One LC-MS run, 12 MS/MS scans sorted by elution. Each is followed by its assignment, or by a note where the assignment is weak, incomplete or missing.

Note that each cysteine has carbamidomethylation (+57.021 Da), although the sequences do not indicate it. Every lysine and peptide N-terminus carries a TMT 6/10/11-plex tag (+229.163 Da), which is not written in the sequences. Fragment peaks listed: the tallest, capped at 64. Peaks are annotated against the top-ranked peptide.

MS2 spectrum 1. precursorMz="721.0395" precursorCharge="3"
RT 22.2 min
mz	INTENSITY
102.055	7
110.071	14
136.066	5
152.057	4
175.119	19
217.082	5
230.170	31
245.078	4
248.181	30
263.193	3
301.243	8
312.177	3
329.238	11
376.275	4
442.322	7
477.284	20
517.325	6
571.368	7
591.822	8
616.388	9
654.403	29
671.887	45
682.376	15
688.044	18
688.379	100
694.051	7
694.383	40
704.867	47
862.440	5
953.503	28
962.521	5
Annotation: y1 +R (175.119), y2 +H (312.177), y5^2 +FKH (477.284), y7^2 +ND (591.822), y9^2 +PE (704.867), b1 +V (329.238), b2 +I (442.322), b3 +E (571.368), b4-H3PO4 (654.403), a1 (301.243), p-H3PO4^3 (688.044), imm(E) (102.055), imm(H) (110.071), cleaved tag (230.170), p-H3PO4^3 iso1 (688.379)
Candidate: VIET(ph)PENDFKHHR via the M+1 peak
Estimated probability: 99%

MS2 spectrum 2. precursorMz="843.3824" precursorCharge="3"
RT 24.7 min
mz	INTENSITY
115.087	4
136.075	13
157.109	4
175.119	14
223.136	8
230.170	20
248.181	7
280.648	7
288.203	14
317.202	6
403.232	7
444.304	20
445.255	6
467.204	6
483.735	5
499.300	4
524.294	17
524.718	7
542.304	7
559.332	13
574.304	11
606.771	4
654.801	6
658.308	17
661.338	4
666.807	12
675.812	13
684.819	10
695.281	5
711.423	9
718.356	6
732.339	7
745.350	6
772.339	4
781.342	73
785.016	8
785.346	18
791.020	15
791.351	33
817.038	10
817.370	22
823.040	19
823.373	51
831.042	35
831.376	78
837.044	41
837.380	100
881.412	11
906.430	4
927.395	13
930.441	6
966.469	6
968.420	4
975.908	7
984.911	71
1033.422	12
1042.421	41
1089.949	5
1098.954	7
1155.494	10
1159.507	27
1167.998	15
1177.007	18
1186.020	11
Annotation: y1 +R (175.119), y2 +L (288.203), y3 +R (444.304), y4 +D (559.332), y7 +YED (966.469), y7^2 (483.735), y9^2 +MD (606.771), y10^2 +R (684.819), b1 +S (317.202), b2 +Q (445.255), b3 +E (574.304), b4 +S (661.338), b5 +G (718.356), b6 +Y (881.412), b8 +YD (1159.507), b9^2 +R (658.308), b11^2 +MD (781.342), b13^2 +YE (927.395), b14^2 +D (984.911), b15^2 +D (1042.421), b17^2 +RL (1177.007), y1-H2O (157.109), y4-NH3 (542.304), y10-H2O^2 (675.812), y15-H2O^2 (968.420), b11-H2O^2 (772.339), b14-H2O^2 (975.908), b15-H2O^2 (1033.422), b17-H2O^2 (1167.998), p-H2O^3 (837.044), p-NH3^3 (837.380), imm(Y) (136.075), cleaved tag (230.170)
Candidate: SQESGYYDRMDYEDDRLR via the M+1 peak
Estimated probability: 99%

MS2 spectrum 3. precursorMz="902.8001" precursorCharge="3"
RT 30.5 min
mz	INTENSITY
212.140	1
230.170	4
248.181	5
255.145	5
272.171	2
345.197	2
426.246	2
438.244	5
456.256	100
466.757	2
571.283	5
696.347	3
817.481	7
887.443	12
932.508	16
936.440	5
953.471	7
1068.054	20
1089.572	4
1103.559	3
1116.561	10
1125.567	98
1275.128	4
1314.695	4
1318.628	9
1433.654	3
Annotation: y2 +PR (272.171), y4 +PS (456.256), y5 +D (571.283), y12^2 (696.347), y16^2 (887.443), b1 +D (345.197), b3 +KD (817.481), b4 +D (932.508), b4^2 (466.757), b8 (1314.695), b15^2 (1068.054), b16^2 +D (1125.567), y2-NH3 (255.145), y4-H2O (438.244), y17-NH3^2 (936.440), b16-H2O^2 (1116.561), cleaved tag (230.170)
Candidate: DKDDLGPDRFSTLTDDPSPR via the M+1 peak
Estimated probability: 90%

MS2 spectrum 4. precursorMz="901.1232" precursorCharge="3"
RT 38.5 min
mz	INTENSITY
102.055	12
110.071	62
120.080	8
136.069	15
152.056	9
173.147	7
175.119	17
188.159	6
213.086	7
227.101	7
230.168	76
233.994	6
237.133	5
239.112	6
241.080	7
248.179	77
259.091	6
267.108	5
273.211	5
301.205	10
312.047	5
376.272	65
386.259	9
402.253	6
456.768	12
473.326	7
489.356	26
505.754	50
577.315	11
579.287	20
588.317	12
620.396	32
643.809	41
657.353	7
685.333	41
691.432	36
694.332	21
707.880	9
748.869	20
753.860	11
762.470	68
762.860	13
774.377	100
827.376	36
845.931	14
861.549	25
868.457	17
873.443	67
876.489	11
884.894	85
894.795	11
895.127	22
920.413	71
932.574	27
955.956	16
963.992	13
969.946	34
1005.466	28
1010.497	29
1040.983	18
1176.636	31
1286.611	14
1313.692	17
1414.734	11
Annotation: y1 +K (376.272), y2 +L (489.356), y3 +M (620.396), y4 +A (691.432), y5 +A (762.470), y7 +AV (932.574), y9 +ED (1176.636), y10 +H (1313.692), y10^2 (657.353), y11 +T (1414.734), y11^2 (707.880), y13^2 +FE (845.931), y15^2 +VH (963.992), b1 +A (301.205), b2 +T (402.253), b4 +GE (588.317), b6 +AD (774.377), b7 +V (873.443), b8 +H (1010.497), b8^2 (505.754), b9^2 +F (579.287), b10 +E (1286.611), b10^2 (643.809), b11^2 +T (694.332), b12^2 +H (762.860), b13^2 +E (827.376), b14^2 +D (884.894), b15^2 +A (920.413), b16^2 +V (969.946), b17^2 +A (1005.466), b18^2 +A (1040.983), b11-H2O^2 (685.333), b12-H2O^2 (753.860), a1 (273.211), VH internal (237.133), TH internal (239.112), HE internal (267.108), imm(E) (102.055), imm(H) (110.071), imm(F) (120.080), cleaved tag (230.168)
Candidate: ATGEADVHFETHEDAVAAMLK via the M+1 peak
Estimated probability: 99%

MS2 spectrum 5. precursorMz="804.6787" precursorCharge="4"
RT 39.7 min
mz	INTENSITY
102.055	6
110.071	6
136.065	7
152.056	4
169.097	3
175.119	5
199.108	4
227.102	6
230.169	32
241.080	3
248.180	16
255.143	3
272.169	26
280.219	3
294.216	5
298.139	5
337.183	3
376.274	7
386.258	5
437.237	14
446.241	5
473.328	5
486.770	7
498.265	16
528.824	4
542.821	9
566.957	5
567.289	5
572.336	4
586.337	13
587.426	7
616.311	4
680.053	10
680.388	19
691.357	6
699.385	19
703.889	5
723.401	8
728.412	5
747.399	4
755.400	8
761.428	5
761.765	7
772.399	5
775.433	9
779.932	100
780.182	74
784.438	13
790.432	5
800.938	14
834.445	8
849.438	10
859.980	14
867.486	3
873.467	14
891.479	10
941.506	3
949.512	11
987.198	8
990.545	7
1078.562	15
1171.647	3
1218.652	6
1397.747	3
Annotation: y1 +R (175.119), y2 +P (272.169), y4 +PE (498.265), b1 +K (587.426), b1^2 (294.216), b3^2 +PS (386.258), b6^2 +PSE (542.821), b7^2 +S (586.337), b9^2 +PE (699.385), b12^3 +PWK (680.053), b14^3 +PF (761.428), y2-NH3 (255.143), y5-H3PO4 (567.289), y8-H3PO4 (834.445), y10-H3PO4 (1078.562), y13-H3PO4^2 (859.980), PEPWK internal (867.486), imm(E) (102.055), cleaved tag (230.169), b12^3 iso1 (680.388), b14^3 iso1 (761.765)
Candidate: KPSPSESPEPWKPFPAVS(ph)PEPR via the M+2 peak
Estimated probability: 99%

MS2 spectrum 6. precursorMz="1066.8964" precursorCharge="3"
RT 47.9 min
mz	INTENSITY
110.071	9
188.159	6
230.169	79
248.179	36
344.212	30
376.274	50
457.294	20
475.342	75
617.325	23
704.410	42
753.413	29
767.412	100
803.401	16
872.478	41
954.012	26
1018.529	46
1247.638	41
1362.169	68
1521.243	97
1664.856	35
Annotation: y1 +K (376.274), y2 +V (475.342), y4 +ND (704.410), y12 (1664.856), b1 +N (344.212), b2 +I (457.294), b3 +C (617.325), b4 +W (803.401), b9^2 (767.412), b11^2 +PL (872.478), b12^2 +Y (954.012), b13^2 +E (1018.529), b17^2 (1247.638), b19^2 +ND (1362.169), cleaved tag (230.169)
Candidate: NICWGTQSKPLYETIEDNDVK via the M+1 peak
Estimated probability: 99%

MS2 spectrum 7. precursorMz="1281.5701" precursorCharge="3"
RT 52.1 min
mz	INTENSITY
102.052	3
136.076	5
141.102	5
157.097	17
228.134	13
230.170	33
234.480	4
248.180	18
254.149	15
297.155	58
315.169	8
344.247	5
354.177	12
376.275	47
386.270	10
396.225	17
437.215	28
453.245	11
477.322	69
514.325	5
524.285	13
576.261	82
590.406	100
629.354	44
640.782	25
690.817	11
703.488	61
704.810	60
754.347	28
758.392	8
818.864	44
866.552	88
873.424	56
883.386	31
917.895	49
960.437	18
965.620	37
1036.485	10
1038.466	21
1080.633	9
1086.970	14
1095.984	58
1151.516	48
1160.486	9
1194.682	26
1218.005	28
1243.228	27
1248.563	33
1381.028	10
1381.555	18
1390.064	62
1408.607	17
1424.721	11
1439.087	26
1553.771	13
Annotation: y1 +K (376.275), y2 +T (477.322), y3 +L (590.406), y4 +I (703.488), y5 +Y (866.552), y6 +V (965.620), y8 +ND (1194.682), y11 +EDD (1553.771), b1 +R (386.270), b2 +Q (514.325), b3 +D (629.354), b4 +E (758.392), b5 +D (873.424), b5^2 (437.215), b6 +Y (1036.485), b7 +D (1151.516), b7^2 (576.261), b8^2 +E (640.782), b9 +Q (1408.607), b9^2 (704.810), b10^2 +V (754.347), b11^2 +E (818.864), b12^2 +E (883.386), b13-H3PO4^2 (917.895), b15-H3PO4^2 (1038.466), b16-H3PO4^2 (1095.984), b18-H3PO4^2 (1218.005), b21-H3PO4^2 (1390.064), QV internal (228.134), imm(Y) (136.076), cleaved tag (230.170)
Candidate: RQDEDYDEQVEES(ph)LQDEDDNDVYILTK via the M+1 peak
Estimated probability: 99%

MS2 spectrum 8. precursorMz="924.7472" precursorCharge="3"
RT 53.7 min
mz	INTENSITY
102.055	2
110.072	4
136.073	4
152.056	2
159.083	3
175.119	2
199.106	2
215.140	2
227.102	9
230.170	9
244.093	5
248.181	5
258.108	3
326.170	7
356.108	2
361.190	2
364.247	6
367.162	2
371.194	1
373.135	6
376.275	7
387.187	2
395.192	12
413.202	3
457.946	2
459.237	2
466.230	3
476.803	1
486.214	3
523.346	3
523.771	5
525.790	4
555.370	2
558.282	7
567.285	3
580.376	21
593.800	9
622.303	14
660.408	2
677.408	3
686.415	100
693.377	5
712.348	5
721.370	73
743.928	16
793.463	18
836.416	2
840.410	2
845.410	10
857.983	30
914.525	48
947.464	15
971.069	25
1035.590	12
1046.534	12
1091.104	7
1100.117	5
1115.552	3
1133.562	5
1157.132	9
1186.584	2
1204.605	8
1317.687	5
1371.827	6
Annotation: nothing assigned
Candidate: none found

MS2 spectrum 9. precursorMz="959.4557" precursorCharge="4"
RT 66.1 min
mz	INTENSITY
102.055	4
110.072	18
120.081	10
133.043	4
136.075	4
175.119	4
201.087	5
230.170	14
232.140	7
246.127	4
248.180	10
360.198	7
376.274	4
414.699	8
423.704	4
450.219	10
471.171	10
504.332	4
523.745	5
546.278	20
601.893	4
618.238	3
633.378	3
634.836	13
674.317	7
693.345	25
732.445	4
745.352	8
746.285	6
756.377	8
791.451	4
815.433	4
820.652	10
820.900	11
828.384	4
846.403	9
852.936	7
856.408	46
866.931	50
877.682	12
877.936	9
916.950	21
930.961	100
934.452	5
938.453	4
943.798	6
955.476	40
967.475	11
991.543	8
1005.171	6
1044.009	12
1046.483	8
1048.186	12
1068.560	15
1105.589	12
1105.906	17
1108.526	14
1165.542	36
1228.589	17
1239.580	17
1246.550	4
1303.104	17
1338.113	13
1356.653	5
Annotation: y1 +R (175.119), y2 +G (232.140), y3 +Q (360.198), y4 +W (546.278), y5 +F (693.345), y6 +Y (856.408), y7 +V (955.476), y8 +I (1068.560), y9 +C (1228.589), y10 +Q (1356.653), b4 (674.317), b5 +A (745.352), b6 +T (846.403), b8 +AE (1046.483), b10 +AE (1246.550), b12^2 +EK (866.931), b13^2 +Q (930.961), b15^2 +PE (1044.009), b16^2 +E (1108.526), b18^2 +DF (1239.580), y7-NH3 (938.453), b6-H2O (828.384), EA internal (201.087), PEED internal (471.171), PEEDF internal (618.238), imm(E) (102.055), imm(F) (120.081), imm(C(cam)) (133.043), imm(Y) (136.075), cleaved tag (230.170)
Candidate: EGEEATAEAEEKQPEEDFQCIVYFWQGR via the M+1 peak
Estimated probability: 98%

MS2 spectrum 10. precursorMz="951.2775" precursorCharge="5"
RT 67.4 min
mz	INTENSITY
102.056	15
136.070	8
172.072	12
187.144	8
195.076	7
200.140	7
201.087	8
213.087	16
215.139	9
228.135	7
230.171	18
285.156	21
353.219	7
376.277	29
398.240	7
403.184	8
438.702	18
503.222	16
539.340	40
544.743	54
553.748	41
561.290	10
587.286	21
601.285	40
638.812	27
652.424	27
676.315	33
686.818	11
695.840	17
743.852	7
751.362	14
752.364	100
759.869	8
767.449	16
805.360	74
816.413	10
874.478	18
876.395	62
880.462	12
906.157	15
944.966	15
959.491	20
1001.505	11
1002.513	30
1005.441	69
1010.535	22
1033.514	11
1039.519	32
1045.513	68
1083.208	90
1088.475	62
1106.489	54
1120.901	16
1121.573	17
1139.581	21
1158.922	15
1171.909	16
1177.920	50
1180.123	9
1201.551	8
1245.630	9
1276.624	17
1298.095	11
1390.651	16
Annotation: y1 +K (376.277), y2 +Y (539.340), y3 +I (652.424), y4 +D (767.449), y6 +NE (1010.535), y7 +E (1139.581), y8 +H (1276.624), y9^2 +N (695.840), y10^2 +Q (759.869), y11^2 +L (816.413), y13^2 +EQ (944.966), y14^2 +I (1001.505), y15^2 +K (1180.123), b3 +MAE (561.290), b4 +D (676.315), b5 +E (805.360), b6 +A (876.395), b7 +E (1005.441), b8 +T (1106.489), b11 +IGN (1390.651), y7-H2O (1121.573), y10-NH3^2 (751.362), b8-H2O (1088.475), b9-H2O (1201.551), GN internal (172.072), TI-CO internal (187.144), NL-CO internal (200.140), AE internal (201.087), TI internal (215.139), NL internal (228.135), IGN internal (285.156), IGNL internal (398.240), imm(E) (102.056), cleaved tag (230.171)
Candidate: MAEDEAETIGNLIEECGGLEKIEQLQNHENEDIYK via the M+3 peak
Estimated probability: 98%

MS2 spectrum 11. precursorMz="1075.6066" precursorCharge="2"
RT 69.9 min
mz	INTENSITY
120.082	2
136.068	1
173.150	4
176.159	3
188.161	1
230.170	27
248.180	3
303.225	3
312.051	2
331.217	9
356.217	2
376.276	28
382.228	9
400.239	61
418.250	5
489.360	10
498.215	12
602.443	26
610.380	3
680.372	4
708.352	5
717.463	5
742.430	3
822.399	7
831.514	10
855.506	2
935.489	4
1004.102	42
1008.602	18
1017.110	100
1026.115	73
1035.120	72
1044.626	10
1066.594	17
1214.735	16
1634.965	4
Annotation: y1 +K (376.276), y2 +L (489.360), y3 +L (602.443), y4 +D (717.463), y5 +N (831.514), y7 +NV (1044.626), y9 +GL (1214.735), b1 +T (331.217), b2 +S(ph) (498.215), b4 +PI (708.352), b5 +N (822.399), b6 +L (935.489), y13-NH3 (1634.965), b2-H3PO4 (400.239), b4-H3PO4 (610.380), a1 (303.225), p-H3PO4^2 (1026.115), p-NH3^2 (1066.594), cleaved tag (230.170)
Candidate: TS(ph)PINLGLNVNDLLK via the M+1 peak
Estimated probability: 99%

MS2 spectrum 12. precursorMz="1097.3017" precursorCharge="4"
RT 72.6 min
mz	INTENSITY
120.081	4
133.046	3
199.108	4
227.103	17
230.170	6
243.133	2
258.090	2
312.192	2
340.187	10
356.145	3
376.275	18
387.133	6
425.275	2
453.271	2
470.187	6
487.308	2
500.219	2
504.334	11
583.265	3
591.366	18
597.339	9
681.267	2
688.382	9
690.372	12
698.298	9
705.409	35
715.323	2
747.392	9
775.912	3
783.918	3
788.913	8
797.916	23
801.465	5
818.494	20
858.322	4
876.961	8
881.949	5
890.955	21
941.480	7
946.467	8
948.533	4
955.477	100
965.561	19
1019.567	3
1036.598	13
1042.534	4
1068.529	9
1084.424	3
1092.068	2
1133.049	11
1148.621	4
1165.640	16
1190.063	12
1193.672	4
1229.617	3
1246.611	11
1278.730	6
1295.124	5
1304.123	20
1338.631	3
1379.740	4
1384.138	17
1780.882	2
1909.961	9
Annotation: y1 +K (376.275), y2 +Q (504.334), y3 +S (591.366), y4 +N (705.409), y5 +L (818.494), y6 +F (965.561), y7 +A (1036.598), y8 +E (1165.640), y9 +I (1278.730), b6 (1193.672), b6^2 (597.339), b8 +AD (1379.740), b8^2 (690.372), b9^2 +N (747.392), b10^2 +T (797.916), b11^2 +W (890.955), b12 +E (1909.961), b12^2 (955.477), b14^2 +PE (1068.529), b15^2 +E (1133.049), b16^2 +N (1190.063), b17^2 +L (1246.611), b18^2 +D (1304.123), b19^2 +C (1384.138), y2-NH3 (487.308), y4-NH3 (688.382), y5-NH3 (801.465), y6-NH3 (948.533), y7-NH3 (1019.567), y8-NH3 (1148.621), b10-H2O^2 (788.913), b11-H2O^2 (881.949), b12-H2O^2 (946.467), b18-H2O^2 (1295.124), EP-CO internal (199.108), EP internal (227.103), EL internal (243.133), CP internal (258.090), PEL internal (340.187), EPE internal (356.145), CPE internal (387.133), PELI internal (453.271), PEEN internal (470.187), CPEL internal (500.219), PEENLD internal (698.298), imm(F) (120.081), cleaved tag (230.170)
Candidate: WKGFTDADNTWEPEENLDCPELIEAFLNSQK via the M+2 peak
Estimated probability: 99%

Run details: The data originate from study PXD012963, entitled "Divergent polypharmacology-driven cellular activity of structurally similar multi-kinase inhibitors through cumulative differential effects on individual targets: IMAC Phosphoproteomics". Origin (species): Homo sapiens. Protease for the digest: trypsin. Analysis was carried out on Q Exactive.